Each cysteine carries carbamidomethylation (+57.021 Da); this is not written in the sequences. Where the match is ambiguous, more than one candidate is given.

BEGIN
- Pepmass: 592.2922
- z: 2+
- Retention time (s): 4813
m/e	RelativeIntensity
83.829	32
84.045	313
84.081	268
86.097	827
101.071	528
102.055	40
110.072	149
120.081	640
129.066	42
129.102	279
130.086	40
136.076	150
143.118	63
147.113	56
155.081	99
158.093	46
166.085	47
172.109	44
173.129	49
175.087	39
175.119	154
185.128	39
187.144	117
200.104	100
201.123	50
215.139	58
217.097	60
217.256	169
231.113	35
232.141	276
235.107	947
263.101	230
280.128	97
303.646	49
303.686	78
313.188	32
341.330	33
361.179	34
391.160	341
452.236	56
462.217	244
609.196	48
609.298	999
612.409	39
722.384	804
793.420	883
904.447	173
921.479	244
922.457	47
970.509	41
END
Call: DFQAIFTEGR
Match confidence: 99%
PTMs: none; Formula: C53H78N14O17; Explained intensity: 76%; Bond coverage: 7 of 9; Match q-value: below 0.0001; Protein match: Ribonuclease P protein component (rnpA, Q8DVX4); Residues: 12-21
Fragment ions: 175.12 y1, 232.14 y2, 361.18 y3, 609.30 y5, 722.38 y6, 793.42 y7, 921.48 y8, 263.10 b2, 391.16 b3, 158.09 y1-NH3, 904.45 y8-NH3, 452.24 y8-H2O++, 235.11 a2, 172.11 QA-CO internal, 185.13 AI internal, 200.10 QA internal, 313.19 QAI internal, 84.05 Imm-E-H2O, 86.10 Imm-L/I, 101.07 Imm-Q, 102.06 Imm-E, 120.08 Imm-F

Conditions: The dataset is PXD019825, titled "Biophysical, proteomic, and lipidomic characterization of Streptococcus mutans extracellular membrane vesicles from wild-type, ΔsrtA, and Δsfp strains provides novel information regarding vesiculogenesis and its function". The sample was obtained from Streptococcus mutans serotype C. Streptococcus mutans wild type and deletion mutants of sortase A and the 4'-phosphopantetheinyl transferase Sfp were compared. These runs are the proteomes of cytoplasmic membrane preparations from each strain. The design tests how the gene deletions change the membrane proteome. Experimental condition: material: cytoplasmic membrane; medium: Terleckyj defined medium; genotype: wild type. Protein cleavage by trypsin. For these measurements the instrument was Q Exactive HF.